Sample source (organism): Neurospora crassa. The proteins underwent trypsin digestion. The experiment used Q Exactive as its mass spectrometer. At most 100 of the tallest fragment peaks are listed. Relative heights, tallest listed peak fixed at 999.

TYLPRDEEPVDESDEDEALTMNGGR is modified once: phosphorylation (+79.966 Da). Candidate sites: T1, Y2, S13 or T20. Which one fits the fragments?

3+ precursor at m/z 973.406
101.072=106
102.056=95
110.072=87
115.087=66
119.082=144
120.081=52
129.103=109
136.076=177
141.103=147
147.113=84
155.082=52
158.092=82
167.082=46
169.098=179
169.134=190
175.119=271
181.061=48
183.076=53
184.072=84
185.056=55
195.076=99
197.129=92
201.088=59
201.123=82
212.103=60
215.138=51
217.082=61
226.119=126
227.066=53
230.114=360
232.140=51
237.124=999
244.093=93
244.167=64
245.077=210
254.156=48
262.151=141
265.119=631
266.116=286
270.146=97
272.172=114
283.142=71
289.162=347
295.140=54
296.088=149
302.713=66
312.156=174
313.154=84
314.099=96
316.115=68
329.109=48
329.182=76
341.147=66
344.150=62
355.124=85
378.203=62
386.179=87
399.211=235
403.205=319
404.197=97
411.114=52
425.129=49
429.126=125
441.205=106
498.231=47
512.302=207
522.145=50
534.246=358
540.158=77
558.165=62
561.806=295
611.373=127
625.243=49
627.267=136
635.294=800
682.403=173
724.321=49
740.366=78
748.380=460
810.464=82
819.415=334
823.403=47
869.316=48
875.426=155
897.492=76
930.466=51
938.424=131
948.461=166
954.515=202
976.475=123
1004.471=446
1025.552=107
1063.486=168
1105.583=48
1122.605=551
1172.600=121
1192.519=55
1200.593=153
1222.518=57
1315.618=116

The modified site is S13, giving TYLPRDEEPVDES[Phospho]DEDEALTMNGGR. The modification must be on S13, not on T20, to fit y6 at 635.294, y7 at 748.380 and y8 at 819.415. Ion(s) b2 at 265.119, b7 at 875.426 and b8 at 1004.471: match for S13, no match for Y2. Supporting ion data: b2 at 265.119, b7 at 875.426 and b8 at 1004.471. Fit: S13, not T1.

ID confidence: almost certain, 99%
Fragment assignments:
- a2, 237.124
- y6, 635.294
- b2, 265.119
- y7, 748.380
- b8, 1004.471
- y5, 534.246
- y3, 289.162
- y8, 819.415
- y4, 403.205
- y1, 175.119
- internal DE, 245.077
- internal PV-28, 169.134
- imm(Y), 136.076
- internal PVD, 312.156
- y10, 1063.486
- y9, 948.461
- b7, 875.426
- b10, 1200.593
- a8, 976.475
- a10, 1172.600
- b11, 1315.618
- imm(E), 102.056
- internal PV, 197.129
- y4-17, 386.179
- y1-17, 158.092
- internal DEA, 316.115
- b3, 378.203
- internal DE-28, 217.082
- internal EA, 201.088
- y11, 1192.519
- internal EA-18, 183.076
- internal DE-18, 227.066
- internal LT, 215.138
- y2, 232.140
- internal PRDE, 498.231